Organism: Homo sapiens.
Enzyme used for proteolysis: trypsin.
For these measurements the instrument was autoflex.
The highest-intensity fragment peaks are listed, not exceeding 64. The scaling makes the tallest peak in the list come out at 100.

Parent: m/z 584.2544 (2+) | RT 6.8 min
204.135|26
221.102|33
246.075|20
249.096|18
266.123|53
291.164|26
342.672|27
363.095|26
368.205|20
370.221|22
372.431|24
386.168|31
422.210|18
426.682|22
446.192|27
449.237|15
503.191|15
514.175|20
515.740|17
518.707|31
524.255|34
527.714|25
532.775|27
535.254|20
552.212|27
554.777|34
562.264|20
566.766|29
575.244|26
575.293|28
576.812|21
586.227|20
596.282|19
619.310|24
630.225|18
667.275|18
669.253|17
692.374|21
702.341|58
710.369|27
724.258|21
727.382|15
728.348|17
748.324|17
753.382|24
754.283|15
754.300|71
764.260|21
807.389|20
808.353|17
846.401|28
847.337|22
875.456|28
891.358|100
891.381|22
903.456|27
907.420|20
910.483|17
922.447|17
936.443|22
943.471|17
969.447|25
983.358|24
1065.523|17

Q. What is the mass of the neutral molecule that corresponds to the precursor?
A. (m/z − 1.00728) × 2 = 1166.494 Da.

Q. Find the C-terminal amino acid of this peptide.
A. K, that is, lysine.

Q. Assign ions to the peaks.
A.
ion	m/z
y9-H2O 2+	518.707
y9 2+	527.714
y6	667.275
y7	754.300
b7	847.337
y8	891.358

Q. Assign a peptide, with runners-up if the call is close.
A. LYHSDAC(+57.02)SSK, probability 0.99

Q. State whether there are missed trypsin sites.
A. No missed cleavages.

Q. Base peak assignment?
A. m/z 891.358 represents y8, namely the last 8 residues (HSDACSSK), charge 1+.